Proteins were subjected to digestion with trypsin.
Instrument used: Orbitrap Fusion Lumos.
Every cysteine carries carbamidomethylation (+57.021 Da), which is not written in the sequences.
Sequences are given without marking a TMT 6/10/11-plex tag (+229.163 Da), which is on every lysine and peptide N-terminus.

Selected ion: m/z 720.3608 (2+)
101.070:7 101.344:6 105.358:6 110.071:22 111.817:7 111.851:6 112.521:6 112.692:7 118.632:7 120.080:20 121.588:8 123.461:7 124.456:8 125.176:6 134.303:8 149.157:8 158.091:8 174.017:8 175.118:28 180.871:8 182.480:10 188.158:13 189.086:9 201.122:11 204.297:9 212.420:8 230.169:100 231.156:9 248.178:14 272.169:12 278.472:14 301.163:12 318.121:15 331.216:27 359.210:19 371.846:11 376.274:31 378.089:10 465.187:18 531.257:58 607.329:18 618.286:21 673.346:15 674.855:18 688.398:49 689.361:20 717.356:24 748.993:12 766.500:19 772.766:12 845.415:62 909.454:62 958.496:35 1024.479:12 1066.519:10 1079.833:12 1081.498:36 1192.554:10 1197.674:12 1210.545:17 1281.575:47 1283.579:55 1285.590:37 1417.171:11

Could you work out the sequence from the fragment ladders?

Since the precursor at m/z 720.3608 has charge 2+, its neutral mass is 1438.707 Da.

y ladder as read from the C-terminus, with water plus a proton (19.018) as the base:
y1 175.118: +156.100 = R
y(n) 909.454: +734.336 = a gap that this step does not resolve
y(n) 1024.479: +115.025 = D
y(n) 1081.498: +57.019 = G
Remaining mass between the last y ion and MH+: 358.22 = E with the terminal +229.16

b series from the N-terminal end, starting value H+ (1.007):
b1 359.210: +358.203 = E with the terminal +229.16
b3 531.257: +172.047 = a gap (could be D + G, in either order)
b4 618.286: +87.029 = S
b5 717.356: +99.070 = V
b6 845.415: +128.059 = Q
b7 958.496: +113.081 = L/I
The last b ion falls 463.21 short of MH+ minus water, which corresponds to a gap that this step does not resolve

b 958.496 plus y 175.118 differs from the neutral mass plus two protons by 307.11 = a gap (could be C(+57.02) + F, in either order)

So far the sequence reads EGDSVQL<307.11>R, with masses in place of the unread parts. L is written for L/I.

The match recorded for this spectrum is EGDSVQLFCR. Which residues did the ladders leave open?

FC[Carbamidomethyl] weighs 307.099, for the gap of 307.11.
Calculated mass 1438.708 Da; observed 1438.707 Da.

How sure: 99%
Fragment assignments:
mz,ion
175.118,y1
909.454,y7
1024.479,y8
1081.498,y9
359.210,b1
531.257,b3
618.286,b4
717.356,b5
845.415,b6
958.496,b7
158.091,y1-NH3
318.121,y2-NH3
465.187,y3-NH3
331.216,a1
689.361,a5
101.070,imm(Q)
120.080,imm(F)
230.169,cleaved tag